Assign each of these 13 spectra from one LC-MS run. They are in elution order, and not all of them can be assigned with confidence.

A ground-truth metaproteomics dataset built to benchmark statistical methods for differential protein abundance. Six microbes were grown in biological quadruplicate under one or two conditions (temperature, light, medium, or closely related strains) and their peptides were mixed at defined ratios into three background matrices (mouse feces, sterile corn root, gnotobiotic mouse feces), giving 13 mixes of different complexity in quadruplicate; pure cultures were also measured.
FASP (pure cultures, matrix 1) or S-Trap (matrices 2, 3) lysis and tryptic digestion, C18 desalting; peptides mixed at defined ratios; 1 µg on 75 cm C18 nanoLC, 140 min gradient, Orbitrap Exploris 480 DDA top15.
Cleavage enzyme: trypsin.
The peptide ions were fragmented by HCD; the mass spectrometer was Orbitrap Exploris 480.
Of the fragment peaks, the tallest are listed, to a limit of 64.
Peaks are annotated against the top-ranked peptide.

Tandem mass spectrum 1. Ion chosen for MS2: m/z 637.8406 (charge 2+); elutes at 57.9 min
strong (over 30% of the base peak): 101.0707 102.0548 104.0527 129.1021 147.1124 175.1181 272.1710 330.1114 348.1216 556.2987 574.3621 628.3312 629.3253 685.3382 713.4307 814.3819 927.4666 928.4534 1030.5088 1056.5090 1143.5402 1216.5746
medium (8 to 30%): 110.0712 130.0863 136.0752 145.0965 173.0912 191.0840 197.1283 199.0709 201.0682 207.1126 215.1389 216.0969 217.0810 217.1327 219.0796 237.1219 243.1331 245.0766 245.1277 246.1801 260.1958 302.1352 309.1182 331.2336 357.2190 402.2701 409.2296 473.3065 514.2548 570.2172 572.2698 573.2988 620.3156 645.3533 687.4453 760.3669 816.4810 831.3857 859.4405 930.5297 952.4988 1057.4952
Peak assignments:
147.1124,y1
260.1958,y2
331.2336,y3
402.2701,y4
473.3065,y5
687.4453,y7
816.4810,y8
930.5297,y9
216.0969,b2
129.1021,y1-H2O
130.0863,y1-NH3
199.0709,b2-NH3
570.2172,b5-NH3
101.0707,a1
628.3312,prec-H2O(2+)
102.0548,immonium E
Call: QSQNELTAAALK as its M+1 isotope (confidence 95%)
Explained intensity: 25%; Backbone bonds with an ion: 9 of 11

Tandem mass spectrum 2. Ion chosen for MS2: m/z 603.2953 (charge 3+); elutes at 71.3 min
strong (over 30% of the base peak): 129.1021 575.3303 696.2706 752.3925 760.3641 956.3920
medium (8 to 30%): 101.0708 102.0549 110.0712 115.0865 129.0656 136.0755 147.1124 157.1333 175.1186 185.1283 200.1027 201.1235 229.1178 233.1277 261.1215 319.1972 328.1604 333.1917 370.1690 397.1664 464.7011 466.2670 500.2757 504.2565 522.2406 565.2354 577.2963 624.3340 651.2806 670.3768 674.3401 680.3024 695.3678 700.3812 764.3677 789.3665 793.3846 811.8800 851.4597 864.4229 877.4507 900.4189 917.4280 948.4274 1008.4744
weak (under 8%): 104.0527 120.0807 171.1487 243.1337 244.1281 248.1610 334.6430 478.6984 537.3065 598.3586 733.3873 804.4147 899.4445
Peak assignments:
147.1124,y1
248.1610,y2
319.1972,y3
466.2670,y4
537.3065,y5
624.3340,y6
695.3678,y7
752.3925,y8
851.4597,y9
811.8800,y15(2+)
565.2354,b5
696.2706,b6
397.1664,b7(2+)
956.3920,b8
478.6984,b8(2+)
129.1021,y1-H2O
101.0708,immonium Q
104.0527,immonium M
110.0712,immonium H
120.0807,immonium F
136.0755,immonium Y
Call: SPDHQMPYVGASAFATK as its M+1 isotope (confidence 90%)
Explained intensity: 45%; Backbone bonds with an ion: 13 of 16

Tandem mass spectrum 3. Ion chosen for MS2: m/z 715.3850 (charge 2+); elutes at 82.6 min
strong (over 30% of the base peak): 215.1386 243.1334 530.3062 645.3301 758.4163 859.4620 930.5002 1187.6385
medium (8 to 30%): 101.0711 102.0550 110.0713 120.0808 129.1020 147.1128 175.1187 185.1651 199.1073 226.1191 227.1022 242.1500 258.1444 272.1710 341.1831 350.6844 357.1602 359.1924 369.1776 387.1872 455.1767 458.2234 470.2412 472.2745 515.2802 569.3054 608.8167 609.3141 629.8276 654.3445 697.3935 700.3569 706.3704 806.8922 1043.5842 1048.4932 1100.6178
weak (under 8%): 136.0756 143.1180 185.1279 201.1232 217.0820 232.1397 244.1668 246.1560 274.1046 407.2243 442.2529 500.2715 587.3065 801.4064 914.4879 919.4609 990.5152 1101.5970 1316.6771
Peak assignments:
175.1187,y1
246.1560,y2
530.3062,y5
645.3301,y6
758.4163,y7
859.4620,y8
930.5002,y9
1043.5842,y10
1187.6385,y12
1316.6771,y13
243.1334,b2
387.1872,b4
500.2715,b5
369.1776,b4-H2O
654.3445,b7-H2O
215.1386,a2
359.1924,a4
472.2745,a5
185.1279,int. LA
217.0820,int. ES
242.1500,int. GLA
258.1444,int. SGL
274.1046,int. ESG
102.0550,immonium E
Call: IESGLATIN[+0.9840]GNLAR (confidence 99%)
Explained intensity: 59%; Backbone bonds with an ion: 10 of 13

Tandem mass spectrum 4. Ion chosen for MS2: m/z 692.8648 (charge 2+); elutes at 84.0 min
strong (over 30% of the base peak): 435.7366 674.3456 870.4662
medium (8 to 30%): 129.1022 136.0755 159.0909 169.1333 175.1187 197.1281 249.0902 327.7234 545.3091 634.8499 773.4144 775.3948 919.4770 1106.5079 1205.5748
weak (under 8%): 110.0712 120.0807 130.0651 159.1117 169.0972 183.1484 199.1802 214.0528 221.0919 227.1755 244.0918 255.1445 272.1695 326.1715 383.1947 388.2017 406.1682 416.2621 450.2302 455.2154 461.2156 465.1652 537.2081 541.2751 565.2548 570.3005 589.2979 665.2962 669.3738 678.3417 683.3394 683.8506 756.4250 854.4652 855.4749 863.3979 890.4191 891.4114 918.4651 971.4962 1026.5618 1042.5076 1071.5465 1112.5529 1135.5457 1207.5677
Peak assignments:
175.1187,y1
272.1695,y2
327.7234,y5(2+)
634.8499,y10(2+)
244.0918,b2
1112.5529,b9
255.1445,y2-NH3
683.8506,prec-NH3(2+)
Call: DQEELDRLLPR as its M+1 isotope (confidence 50%)

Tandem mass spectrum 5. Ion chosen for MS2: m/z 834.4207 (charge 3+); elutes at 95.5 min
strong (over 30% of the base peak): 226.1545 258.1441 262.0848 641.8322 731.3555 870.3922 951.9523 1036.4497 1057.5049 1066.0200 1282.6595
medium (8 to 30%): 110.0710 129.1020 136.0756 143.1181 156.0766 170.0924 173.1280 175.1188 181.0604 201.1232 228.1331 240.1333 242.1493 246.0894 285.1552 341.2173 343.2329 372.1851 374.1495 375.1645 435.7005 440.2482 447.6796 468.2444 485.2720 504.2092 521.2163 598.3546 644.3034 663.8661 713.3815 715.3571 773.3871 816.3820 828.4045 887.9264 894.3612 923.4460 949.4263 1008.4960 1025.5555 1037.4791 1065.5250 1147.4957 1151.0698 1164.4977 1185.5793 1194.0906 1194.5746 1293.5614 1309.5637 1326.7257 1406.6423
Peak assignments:
175.1188,y1
1057.5049,y10
1282.6595,y12
641.8322,y12(2+)
887.9264,y16(2+)
923.4460,y17(2+)
951.9523,y18(2+)
1008.4960,y19(2+)
1065.5250,y20(2+)
1194.0906,y23(2+)
201.1232,b2
258.1441,b3
485.2720,b5
598.3546,b6
1185.5793,y23-NH3(2+)
240.1333,b3-H2O
468.2444,b5-NH3
173.1280,a2
828.4045,prec-NH3(3+)
242.1493,int. LGA
285.1552,int. GLN
341.2173,int. LNL
372.1851,int. SGLN
136.0756,immonium Y
1066.0200,y20(2+) iso1
Call: ISGLNLGADDYVPKPC[+57.0215]SPGELAAR as its M+1 isotope (confidence 99%)
Explained intensity: 45%; Backbone bonds with an ion: 11 of 23

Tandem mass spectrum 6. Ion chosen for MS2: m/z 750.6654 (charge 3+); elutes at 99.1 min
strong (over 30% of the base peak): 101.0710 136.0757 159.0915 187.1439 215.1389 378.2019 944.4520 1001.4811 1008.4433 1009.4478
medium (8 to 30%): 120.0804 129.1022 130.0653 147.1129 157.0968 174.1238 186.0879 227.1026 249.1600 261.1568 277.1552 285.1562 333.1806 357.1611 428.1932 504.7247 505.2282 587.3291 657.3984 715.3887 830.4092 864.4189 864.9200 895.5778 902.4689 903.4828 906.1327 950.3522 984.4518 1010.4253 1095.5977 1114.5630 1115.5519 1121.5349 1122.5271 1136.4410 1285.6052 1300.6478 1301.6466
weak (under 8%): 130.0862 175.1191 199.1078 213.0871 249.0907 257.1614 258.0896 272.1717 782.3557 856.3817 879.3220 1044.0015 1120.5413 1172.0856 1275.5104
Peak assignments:
147.1129,y1
587.3291,y5
715.3887,y7
830.4092,y8
944.4520,y9
1001.4811,y10
1114.5630,y11
1300.6478,y12
864.4189,y16(2+)
879.3220,b7
950.3522,b8
1136.4410,b9
129.1022,y1-H2O
130.0862,y1-NH3
984.4518,y10-NH3
186.0879,int. GAG
285.1562,int. LGN
357.1611,int. PC[+57.0215]V
428.1932,int. PC[+57.0215]VA
120.0804,immonium F
136.0757,immonium Y
159.0915,immonium W
864.9200,y16(2+) iso1
1301.6466,y12 iso1
Call: YN[+0.9840]DEPC[+57.0215]VAWLGNDGAGHFVK (confidence 95%)
Explained intensity: 43%; Backbone bonds with an ion: 10 of 19

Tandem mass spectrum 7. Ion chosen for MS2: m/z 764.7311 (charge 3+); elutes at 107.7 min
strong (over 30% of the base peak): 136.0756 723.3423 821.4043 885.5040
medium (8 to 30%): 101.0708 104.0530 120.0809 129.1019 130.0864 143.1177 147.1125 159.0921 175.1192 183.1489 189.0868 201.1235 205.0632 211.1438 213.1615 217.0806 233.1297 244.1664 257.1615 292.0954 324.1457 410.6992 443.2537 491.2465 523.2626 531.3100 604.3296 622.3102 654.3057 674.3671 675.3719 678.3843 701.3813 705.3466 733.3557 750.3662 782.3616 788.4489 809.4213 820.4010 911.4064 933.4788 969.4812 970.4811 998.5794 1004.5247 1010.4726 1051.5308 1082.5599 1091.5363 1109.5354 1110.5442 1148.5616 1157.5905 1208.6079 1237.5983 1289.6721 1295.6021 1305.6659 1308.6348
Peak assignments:
175.1192,y1
523.2626,y4
654.3057,y5
782.3616,y6
911.4064,y7
1010.4726,y8
1109.5354,y9
1208.6079,y10
969.4812,b10
1082.5599,b11
1091.5363,y9-H2O
1051.5308,y18-NH3(2+)
101.0708,immonium Q
104.0530,immonium M
136.0756,immonium Y
970.4811,b10 iso1
1110.5442,y9 iso1
Call: GGGILNQTNNLVVVEQMNYAR as its M+2 isotope (confidence 90%)
Explained intensity: 31%; Backbone bonds with an ion: 9 of 20

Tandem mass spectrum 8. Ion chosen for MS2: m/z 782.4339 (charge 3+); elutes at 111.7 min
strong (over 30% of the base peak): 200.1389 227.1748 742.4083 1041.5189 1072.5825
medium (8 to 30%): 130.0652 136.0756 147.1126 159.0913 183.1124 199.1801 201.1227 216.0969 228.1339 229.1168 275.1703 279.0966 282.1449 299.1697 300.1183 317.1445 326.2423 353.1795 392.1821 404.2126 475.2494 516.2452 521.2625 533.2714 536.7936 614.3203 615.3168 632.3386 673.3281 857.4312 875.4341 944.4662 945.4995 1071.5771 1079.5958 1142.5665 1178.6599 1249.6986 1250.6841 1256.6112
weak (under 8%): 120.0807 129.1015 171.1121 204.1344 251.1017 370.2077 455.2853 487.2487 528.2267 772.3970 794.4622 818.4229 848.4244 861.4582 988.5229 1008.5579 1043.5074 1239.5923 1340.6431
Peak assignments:
794.4622,y7
1008.5579,y9
1079.5958,y10
1178.6599,y11
1249.6986,y12
861.4582,y17(2+)
945.4995,y19(2+)
227.1748,b2
326.2423,b3
455.2853,b4
199.1801,a2
Call: ILVEPAC[+57.0215]GAALAVADVHAGLLQR as its M+1 isotope (confidence 90%)
Explained intensity: 17%; Backbone bonds with an ion: 9 of 22

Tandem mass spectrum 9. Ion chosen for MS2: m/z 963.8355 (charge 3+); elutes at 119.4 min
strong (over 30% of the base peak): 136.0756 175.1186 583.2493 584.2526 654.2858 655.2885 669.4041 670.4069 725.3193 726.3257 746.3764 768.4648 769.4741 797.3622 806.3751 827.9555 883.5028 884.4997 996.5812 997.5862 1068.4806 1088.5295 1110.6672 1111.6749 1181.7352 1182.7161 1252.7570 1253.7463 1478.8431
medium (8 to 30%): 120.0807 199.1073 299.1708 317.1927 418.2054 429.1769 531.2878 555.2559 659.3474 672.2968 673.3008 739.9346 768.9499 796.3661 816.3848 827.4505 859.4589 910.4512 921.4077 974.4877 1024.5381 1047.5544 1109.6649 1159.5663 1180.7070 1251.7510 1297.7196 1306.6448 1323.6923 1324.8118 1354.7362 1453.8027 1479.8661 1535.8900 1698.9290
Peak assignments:
175.1186,y1
418.2054,y3
531.2878,y4
659.3474,y5
746.3764,y6
859.4589,y7
974.4877,y8
1088.5295,y9
1159.5663,y10
1306.6448,y11
299.1708,b3
1297.7196,b12
1354.7362,b13
1453.8027,b14
120.0807,immonium F
Call: IGQFLATRPDVVGVEFANDLSQLQDR as its M+1 isotope (confidence 90%)
Explained intensity: 15%; Backbone bonds with an ion: 14 of 25

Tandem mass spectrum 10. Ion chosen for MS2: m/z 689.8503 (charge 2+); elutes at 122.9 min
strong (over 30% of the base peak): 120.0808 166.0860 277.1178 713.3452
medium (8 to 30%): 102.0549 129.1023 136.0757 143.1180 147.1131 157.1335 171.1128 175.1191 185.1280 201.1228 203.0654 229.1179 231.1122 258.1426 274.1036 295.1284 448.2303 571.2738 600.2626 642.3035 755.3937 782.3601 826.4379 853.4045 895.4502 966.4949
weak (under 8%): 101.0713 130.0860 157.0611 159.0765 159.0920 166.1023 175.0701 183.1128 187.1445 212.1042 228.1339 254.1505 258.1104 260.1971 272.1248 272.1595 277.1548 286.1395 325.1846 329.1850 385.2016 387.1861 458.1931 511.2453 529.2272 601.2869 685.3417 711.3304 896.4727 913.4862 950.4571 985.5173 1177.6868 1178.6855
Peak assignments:
166.0860,y1
295.1284,y2
185.1280,b2
571.2738,b6
642.3035,b7
713.3452,b8
277.1178,y2-H2O
895.4502,b10-H2O
966.4949,b11-H2O
157.1335,a2
143.1180,int. AV-CO
159.0765,int. SA
171.1128,int. AV
183.1128,int. LS-H2O
201.1228,int. LS
229.1179,int. VE
254.1505,int. ALS-H2O
258.1104,int. AAD
258.1426,int. SAV
272.1248,int. AEA
272.1595,int. ALS
387.1861,int. SAVE
102.0549,immonium E
120.0808,immonium F
Call: LAADAEAALSAVEF as its M+1 isotope (confidence 95%)
Explained intensity: 61%; Backbone bonds with an ion: 6 of 13

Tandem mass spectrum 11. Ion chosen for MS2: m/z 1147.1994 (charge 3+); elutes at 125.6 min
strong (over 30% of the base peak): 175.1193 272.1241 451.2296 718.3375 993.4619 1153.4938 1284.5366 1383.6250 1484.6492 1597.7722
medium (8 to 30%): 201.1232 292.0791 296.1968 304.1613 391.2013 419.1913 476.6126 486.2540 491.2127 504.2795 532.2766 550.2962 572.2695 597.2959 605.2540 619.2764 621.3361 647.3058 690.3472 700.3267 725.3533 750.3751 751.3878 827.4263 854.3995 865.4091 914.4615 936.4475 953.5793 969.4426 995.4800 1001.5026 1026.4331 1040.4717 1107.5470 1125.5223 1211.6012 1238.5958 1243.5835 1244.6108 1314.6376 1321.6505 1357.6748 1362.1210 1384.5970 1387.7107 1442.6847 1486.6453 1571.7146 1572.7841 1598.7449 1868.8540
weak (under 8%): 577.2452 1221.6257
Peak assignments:
175.1193,y1
304.1613,y2
451.2296,y3
550.2962,y4
621.3361,y5
750.3751,y6
865.4091,y7
936.4475,y8
993.4619,y9
1153.4938,y10
577.2452,y10(2+)
1284.5366,y11
1383.6250,y12
1484.6492,y13
1868.8540,y17
272.1241,b3
419.1913,b4
532.2766,b5
647.3058,b6
718.3375,b7
914.4615,b9
1001.5026,b10
1243.5835,b13
1314.6376,b14
1442.6847,b16
1571.7146,b17
700.3267,b7-H2O
504.2795,a5
690.3472,a7
201.1232,int. TV
292.0791,int. MC[+57.0215]
491.2127,int. DFID
Call: GVDFIDAPVSGGQAGAEN[+0.9840]GVLTVMC[+57.0215]GADEAVFER (confidence 85%)
Explained intensity: 68%; Backbone bonds with an ion: 24 of 33

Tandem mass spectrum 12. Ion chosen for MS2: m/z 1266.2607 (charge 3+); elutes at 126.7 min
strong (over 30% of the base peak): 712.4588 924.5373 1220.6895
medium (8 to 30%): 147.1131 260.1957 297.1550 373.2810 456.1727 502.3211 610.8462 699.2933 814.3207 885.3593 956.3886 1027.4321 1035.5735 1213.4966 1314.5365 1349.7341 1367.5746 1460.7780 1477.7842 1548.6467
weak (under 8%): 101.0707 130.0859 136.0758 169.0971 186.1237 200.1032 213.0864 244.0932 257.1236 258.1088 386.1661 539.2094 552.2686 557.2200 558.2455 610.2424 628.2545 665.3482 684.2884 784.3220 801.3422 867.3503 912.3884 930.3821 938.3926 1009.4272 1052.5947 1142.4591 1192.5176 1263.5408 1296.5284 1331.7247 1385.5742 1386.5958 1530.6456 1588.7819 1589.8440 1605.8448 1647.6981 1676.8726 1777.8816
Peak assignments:
147.1131,y1
260.1957,y2
373.2810,y3
502.3211,y4
712.4588,y6
924.5373,y8
1052.5947,y9
1220.6895,y11
610.8462,y11(2+)
1349.7341,y12
1477.7842,y13
1605.8448,y14
1676.8726,y15
456.1727,b5
557.2200,b6
628.2545,b7
699.2933,b8
814.3207,b9
885.3593,b10
956.3886,b11
1027.4321,b12
1142.4591,b13
1213.4966,b14
1314.5365,b15
1385.5742,b16
1548.6467,b17
1647.6981,b18
130.0859,y1-NH3
1035.5735,y9-NH3
1331.7247,y12-H2O
1460.7780,y13-NH3
539.2094,b6-H2O
610.2424,b7-H2O
867.3503,b10-H2O
938.3926,b11-H2O
1009.4272,b12-H2O
1296.5284,b15-H2O
1367.5746,b16-H2O
1530.6456,b17-H2O
169.0971,int. PA
200.1032,int. AQ
213.0864,int. PD
244.0932,int. EN
257.1236,int. QQ
258.1088,int. QE
297.1550,int. PAQ
386.1661,int. QQE
552.2686,int. PDPIE
665.3482,int. PDPIEL
101.0707,immonium Q
136.0758,immonium Y
Call: N[+0.9840]GPDATAADAAADATAYVENETAQQEPAQPDPIELLK (confidence 98%)
Explained intensity: 90%; Backbone bonds with an ion: 26 of 36

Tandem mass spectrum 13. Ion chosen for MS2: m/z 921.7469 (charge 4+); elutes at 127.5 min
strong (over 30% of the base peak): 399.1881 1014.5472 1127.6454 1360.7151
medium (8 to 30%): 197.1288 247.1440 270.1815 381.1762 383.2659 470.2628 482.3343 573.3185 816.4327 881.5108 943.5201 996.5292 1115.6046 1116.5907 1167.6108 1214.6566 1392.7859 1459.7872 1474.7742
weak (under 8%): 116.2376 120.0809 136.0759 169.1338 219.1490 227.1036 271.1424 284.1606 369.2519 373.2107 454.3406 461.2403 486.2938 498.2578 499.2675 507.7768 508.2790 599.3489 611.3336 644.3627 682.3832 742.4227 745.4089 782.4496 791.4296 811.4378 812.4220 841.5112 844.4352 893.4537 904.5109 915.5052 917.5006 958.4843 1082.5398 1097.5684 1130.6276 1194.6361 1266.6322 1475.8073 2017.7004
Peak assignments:
573.3185,y5
644.3627,y6
745.4089,y7
373.2107,y7(2+)
816.4327,y8
917.5006,y9
507.7768,y10(2+)
1115.6046,y11
1214.6566,y12
1474.7742,y14
247.1440,b2
599.3489,b6
943.5201,b10
1014.5472,b11
1127.6454,b12
996.5292,y10-H2O
499.2675,y10-NH3(2+)
1097.5684,y11-H2O
682.3832,b7-H2O
1392.7859,b15-H2O
219.1490,a2
169.1338,int. PV-CO
197.1288,int. PV
270.1815,int. GVL
271.1424,int. NGV
284.1606,int. PVS
399.1881,int. PVSD
461.2403,int. LM[+15.9949]VT
498.2578,int. PVSDV
120.0809,immonium F
508.2790,y10(2+) iso1
Call: FVVGPVTSGVAIPVSDVLAENGVLM[+15.9949]VTPTATAPDLTK as its M+2 isotope (confidence 45%); or FVVGPVTSGVAIPVSDVLAEN[+0.9840]GVLM[+15.9949]VTPTATAPDLTK as its M+1 isotope (confidence 45%)
The 1 Da shift has two readings: isotope or deamidation.